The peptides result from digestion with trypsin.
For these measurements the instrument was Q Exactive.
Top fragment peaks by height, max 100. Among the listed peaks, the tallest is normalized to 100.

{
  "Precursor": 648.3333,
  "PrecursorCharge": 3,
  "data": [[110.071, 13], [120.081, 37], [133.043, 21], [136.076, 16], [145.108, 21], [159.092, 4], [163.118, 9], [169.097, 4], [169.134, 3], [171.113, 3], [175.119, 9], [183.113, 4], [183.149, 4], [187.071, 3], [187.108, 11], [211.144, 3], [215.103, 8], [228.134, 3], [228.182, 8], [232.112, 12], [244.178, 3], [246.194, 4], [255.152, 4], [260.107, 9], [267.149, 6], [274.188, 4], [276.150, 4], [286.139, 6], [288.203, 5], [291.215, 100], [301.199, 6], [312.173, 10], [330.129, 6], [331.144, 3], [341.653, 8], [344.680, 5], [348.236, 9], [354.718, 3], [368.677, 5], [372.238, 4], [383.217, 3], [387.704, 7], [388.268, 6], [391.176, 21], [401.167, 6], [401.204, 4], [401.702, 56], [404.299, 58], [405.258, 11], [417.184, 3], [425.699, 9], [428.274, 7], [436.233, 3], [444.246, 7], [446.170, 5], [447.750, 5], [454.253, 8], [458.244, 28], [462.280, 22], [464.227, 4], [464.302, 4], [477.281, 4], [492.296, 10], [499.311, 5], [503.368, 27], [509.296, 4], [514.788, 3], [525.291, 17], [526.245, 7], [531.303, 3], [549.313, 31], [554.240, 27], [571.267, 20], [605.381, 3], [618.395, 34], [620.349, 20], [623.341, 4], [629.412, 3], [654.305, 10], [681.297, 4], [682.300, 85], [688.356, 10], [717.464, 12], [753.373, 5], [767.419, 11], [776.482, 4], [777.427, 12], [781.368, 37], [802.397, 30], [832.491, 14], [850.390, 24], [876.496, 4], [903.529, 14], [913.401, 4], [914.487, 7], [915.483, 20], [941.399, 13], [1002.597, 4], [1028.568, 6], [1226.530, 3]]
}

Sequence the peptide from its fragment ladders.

From precursor m/z 648.3333 and charge 3+, the neutral mass comes to 1941.978 Da.

The y ions, taken from the C-terminus, build up from water plus a proton (19.018):
y1 291.215: +272.197 = K(+144.10)
y2 404.299: +113.084 = L/I
y3 503.368: +99.069 = V
y4 618.395: +115.027 = D
y5 717.464: +99.069 = V
y6 832.491: +115.027 = D
y7 903.529: +71.038 = A
y8 1002.597: +99.068 = V
End of the y ladder to MH+: 940.39 = a stretch of undetermined residues

b ions read from the N-terminal end; the starting point is a proton (1.007):
b1 276.150: +275.143 = M with the terminal +144.10
b2 391.176: +115.026 = D
b3 554.240: +163.064 = Y
b4 682.300: +128.060 = Q
b5 781.368: +99.068 = V
b6 941.399: +160.031 = C(+57.02)
b(n) 1226.530: +285.131 = tentatively E + R, or V + W, order unknown

matched_peptide = (itraq4)-MDYQVC(cam)VADVDVLK(itraq4); calculated_mass = 1941.978 Da. Telling L from I takes more than these masses.

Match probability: 0.99
Annotation:
133.043,immonium C(cam)
136.076,immonium Y
145.108,whole tag
274.188,y(1)-NH3
276.150,b(1)
286.139,int(VAD)
291.215,y(1)
330.129,int(DVD)
331.144,int(C(cam)VA)
391.176,b(2)
401.167,int(ADVD)
404.299,y(2)
446.170,int(C(cam)VAD)
503.368,y(3)
526.245,a(3)
554.240,b(3)
618.395,y(4)
654.305,a(4)
682.300,b(4)
717.464,y(5)
753.373,a(5)
781.368,b(5)
832.491,y(6)
903.529,y(7)
913.401,a(6)
941.399,b(6)
1002.597,y(8)
1226.530,b(9)